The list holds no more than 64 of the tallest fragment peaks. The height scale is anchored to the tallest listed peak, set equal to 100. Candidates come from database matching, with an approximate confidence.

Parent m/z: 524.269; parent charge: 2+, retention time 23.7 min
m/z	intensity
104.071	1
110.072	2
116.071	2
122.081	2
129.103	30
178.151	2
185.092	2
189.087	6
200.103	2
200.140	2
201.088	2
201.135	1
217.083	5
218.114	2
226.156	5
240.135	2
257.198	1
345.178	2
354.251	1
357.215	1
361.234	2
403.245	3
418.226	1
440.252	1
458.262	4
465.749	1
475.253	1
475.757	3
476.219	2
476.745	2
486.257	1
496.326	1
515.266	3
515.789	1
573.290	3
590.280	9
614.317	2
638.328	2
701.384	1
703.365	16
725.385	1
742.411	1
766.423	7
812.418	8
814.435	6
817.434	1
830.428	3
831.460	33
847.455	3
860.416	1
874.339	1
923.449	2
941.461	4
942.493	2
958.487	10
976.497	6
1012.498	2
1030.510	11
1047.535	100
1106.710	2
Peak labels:
a2	189.087
y2-H2O	200.103
y2-NH3	201.088
b2	217.083
y2	218.114
b3	345.178
internal-KLD	357.215
b4-H2O	440.252
b4	458.262
y4	475.253
internal-EKLD	486.257
prec-H2O 2+	515.266
b5	573.290
y5	590.280
b6	701.384
y6	703.365
b7-H2O	812.418
y7-NH3	814.435
b7	830.428
y7	831.460
b8-NH3	941.461
y8-H2O	942.493
b8	958.487
prec	1047.535
Proposed sequence: SEKLDKEQA, 0.99
Formula: C43H74N12O18 | Calculated mass: 1046.5244 Da | Matched intensity: 67% | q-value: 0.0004 | From protein: Coiled-coil domain-containing protein 93 (CCDC93, Q567U6)

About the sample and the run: This sample is of Homo sapiens origin. Immunopeptidomics of HLA class I peptides from HCT116 colon cancer cells treated with the PRMT5 inhibitor T1-44 or DMSO vehicle. The aim is to find retained-intron-derived peptides presented on MHC class I after PRMT5 inhibition. Recorded for this sample: strain: HCT116; material: colon cancer cells. The workflow contained no protease digestion step. The peptides were measured on Orbitrap Fusion Lumos.